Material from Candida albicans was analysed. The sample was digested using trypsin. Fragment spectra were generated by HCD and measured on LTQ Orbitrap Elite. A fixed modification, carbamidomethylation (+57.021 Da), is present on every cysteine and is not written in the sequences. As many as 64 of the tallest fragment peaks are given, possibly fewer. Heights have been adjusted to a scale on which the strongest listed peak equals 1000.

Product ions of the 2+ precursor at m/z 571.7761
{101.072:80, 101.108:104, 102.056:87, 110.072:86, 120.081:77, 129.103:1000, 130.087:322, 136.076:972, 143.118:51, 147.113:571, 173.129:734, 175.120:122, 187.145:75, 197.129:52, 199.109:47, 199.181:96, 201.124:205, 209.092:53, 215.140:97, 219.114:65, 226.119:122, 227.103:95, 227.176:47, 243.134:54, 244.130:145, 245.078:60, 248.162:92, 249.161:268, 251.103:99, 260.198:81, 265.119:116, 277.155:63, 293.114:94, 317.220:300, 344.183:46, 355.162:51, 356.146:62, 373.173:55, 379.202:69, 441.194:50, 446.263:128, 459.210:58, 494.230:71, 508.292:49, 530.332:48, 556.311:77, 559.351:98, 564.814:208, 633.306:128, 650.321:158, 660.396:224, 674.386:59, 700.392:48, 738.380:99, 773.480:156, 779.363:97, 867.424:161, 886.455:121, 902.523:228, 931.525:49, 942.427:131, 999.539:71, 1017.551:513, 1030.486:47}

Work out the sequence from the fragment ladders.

From precursor m/z 571.7761 and charge 2+, the neutral mass comes to 1141.538 Da.

Reading from the C-terminal end, the y series starts at water plus a proton (19.018):
y1 147.113: +128.095 = K
y2 248.162: +101.049 = T
y3 379.202: +131.040 = M
y4 494.230: +115.028 = D
y? 650.321: +156.091 = perhaps R, or G + V (order unknown)
y? 779.363: +129.042 = E
y? 942.427: +163.064 = Y
How far from the last y ion to MH+? 200.12 = perhaps L/I + S, or T + V (order unknown)

What the steps support is (200.12 Da)YE(156.091 Da)DMTK; they leave the rest open.

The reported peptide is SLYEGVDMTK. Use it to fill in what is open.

200.12: SL, 200.116 by calculation
156.091: GV, 156.090 by calculation
Calculated mass 1141.533 Da; observed 1141.538 Da.

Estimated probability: 0.99
Peak assignments: 101.11: Imm-K, 102.06: Imm-E, 129.10: y1-H2O, 130.09: y1-NH3, 136.08: Imm-Y, 147.11: y1, 173.13: a2, 201.12: b2, 248.16: y2, 379.20: y3, 494.23: y4, 650.32: y6, 779.36: y7, 942.43: y8